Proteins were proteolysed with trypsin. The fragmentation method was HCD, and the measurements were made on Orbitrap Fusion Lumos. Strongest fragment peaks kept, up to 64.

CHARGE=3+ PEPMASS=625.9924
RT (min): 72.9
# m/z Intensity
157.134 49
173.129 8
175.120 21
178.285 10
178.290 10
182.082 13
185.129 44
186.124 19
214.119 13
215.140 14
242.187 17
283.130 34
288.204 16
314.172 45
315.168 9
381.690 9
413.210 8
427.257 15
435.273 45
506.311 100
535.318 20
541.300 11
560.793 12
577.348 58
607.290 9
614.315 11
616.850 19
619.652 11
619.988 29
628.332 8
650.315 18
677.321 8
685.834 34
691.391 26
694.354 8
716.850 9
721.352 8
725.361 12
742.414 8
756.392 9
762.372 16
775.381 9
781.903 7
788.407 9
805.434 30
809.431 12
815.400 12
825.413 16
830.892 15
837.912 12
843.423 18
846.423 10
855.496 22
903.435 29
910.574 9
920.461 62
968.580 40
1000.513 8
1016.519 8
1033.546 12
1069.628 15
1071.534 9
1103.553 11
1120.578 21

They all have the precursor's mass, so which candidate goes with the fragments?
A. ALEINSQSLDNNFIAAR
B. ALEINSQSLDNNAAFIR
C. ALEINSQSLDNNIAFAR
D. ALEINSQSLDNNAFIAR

The peptide is ALEINSQSLDNNAAFIR (B). Matching b and y ions: 19 for A, 22 for B, 19 for C and 20 for D.

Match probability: 99%
Peaks accounted for:
  157.134 a2
  175.120 y1
  185.129 b2
  288.204 y2
  314.172 b3
  315.168 internal-INS
  427.257 b4
  435.273 y3
  506.311 y4
  541.300 b5
  560.793 y10++
  577.348 y5
  619.988 precursor-H2O+++
  628.332 b6
  691.391 y6
  716.850 y13-NH3++
  725.361 y13++
  756.392 b7
  781.903 y14++
  788.407 y7-NH3
  805.434 y7
  825.413 b8-H2O
  837.912 y15-NH3++
  843.423 b8
  846.423 y15++
  903.435 y8-NH3
  920.461 y8
  1016.519 y9-NH3
  1033.546 y9
  1071.534 b10
  1103.553 y10-NH3
  1120.578 y10